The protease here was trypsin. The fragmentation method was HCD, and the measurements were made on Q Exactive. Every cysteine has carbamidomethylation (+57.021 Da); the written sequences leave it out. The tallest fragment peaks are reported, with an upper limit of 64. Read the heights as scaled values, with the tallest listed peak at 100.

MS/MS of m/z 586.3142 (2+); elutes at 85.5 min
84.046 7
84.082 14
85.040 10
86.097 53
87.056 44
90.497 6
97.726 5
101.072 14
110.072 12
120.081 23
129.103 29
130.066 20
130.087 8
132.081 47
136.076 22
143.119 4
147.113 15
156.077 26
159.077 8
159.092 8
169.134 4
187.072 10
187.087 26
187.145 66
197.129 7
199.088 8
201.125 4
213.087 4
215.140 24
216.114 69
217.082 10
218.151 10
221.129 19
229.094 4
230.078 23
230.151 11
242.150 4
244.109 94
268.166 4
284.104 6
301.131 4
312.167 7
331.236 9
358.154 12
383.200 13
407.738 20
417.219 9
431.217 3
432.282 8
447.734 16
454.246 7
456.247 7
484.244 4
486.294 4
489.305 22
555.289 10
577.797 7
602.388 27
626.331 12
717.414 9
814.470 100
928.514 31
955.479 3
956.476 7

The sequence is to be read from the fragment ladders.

The neutral mass of the precursor (m/z 586.3142, 2+) is 1170.614 Da.

y series (read from the C-terminus; start 19.018, water plus a proton):
y1 147.113: +128.095 = K
y2 218.151: +71.038 = A
y3 331.236: +113.085 = L/I
y4 432.282: +101.046 = T
y5 489.305: +57.023 = G
y6 602.388: +113.083 = L/I
y7 717.414: +115.026 = D
y8 814.470: +97.056 = P
y9 928.514: +114.044 = N
Step from the last y ion to MH+: 243.11 = maybe D + K, or G + W; order not shown

b ladder (N-terminus first), start = proton (1.007):
b2 244.109: +243.102 = maybe D + Q, or E + N, or G + W; order not shown
b3 358.154: +114.045 = N

Combined: [gap 243.102]NPDLGTLAK. These steps give only the mass of each gap. L is written for L/I.

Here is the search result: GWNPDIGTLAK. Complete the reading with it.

The gap of 243.102 is GW, calculated 243.101.
Whole peptide: calculated 1170.603 Da, measured 1170.614.

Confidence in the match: high
Fragment assignments:
84.08	K-NH3 immonium
86.10	L/I immonium
87.06	N immonium
129.10	y1-H2O
130.09	y1-NH3
147.11	y1
159.08	internal GT
159.09	W immonium
187.15	internal TL-CO
197.13	internal TL-H2O
201.13	y2-NH3
213.09	internal PD
215.14	internal TL
216.11	a2
218.15	y2
244.11	b2
301.13	internal WN
331.24	y3
358.15	b3
407.74	y8++
432.28	y4
456.25	y9-NH3++
484.24	internal PDIGT
489.31	y5
577.80	p-NH3++
602.39	y6
717.41	y7
814.47	y8
928.51	y9